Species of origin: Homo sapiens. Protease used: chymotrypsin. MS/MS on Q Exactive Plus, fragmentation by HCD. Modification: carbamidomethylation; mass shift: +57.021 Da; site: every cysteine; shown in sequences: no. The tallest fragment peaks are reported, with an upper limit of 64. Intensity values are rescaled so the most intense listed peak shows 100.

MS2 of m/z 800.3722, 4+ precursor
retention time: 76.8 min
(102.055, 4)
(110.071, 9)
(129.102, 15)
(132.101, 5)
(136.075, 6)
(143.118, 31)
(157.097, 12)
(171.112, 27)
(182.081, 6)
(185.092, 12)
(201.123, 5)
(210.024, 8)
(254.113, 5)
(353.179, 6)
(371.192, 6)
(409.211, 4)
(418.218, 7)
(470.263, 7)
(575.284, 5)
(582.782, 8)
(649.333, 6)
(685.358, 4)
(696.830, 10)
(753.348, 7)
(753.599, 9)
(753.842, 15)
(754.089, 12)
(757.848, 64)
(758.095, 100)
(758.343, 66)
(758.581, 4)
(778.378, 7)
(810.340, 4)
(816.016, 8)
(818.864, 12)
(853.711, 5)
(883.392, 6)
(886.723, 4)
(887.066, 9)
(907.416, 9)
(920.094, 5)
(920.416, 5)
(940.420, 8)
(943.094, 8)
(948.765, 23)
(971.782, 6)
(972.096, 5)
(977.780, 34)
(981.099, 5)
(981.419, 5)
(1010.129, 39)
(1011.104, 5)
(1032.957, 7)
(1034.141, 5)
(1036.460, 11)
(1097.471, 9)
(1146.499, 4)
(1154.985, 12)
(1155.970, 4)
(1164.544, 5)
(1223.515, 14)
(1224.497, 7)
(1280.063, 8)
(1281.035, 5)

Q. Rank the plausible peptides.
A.
  VAPSSVVLHDEGQNEEDVEKEEETERML: 0.99

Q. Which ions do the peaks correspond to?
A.
132.101 y1
649.333 y5
778.378 y6
907.416 y7
1036.460 y8
1164.544 y9
582.782 y9++
696.830 y11++
818.864 y13++
883.392 y14++
940.420 y15++
1032.957 y17++
1097.471 y18++
1154.985 y19++
1223.515 y20++
816.016 y20+++
1280.063 y21++
853.711 y21+++
886.723 y22+++
948.765 y24+++
977.780 y25+++
1010.129 y26+++
757.848 y26++++
171.112 b2
143.118 a2
157.097 PS-CO internal
185.092 PS internal
371.192 PSSV internal
470.263 PSSVV internal
102.055 immonium E
110.071 immonium H
758.095 y26++++ 13C
758.343 y26++++ 13C2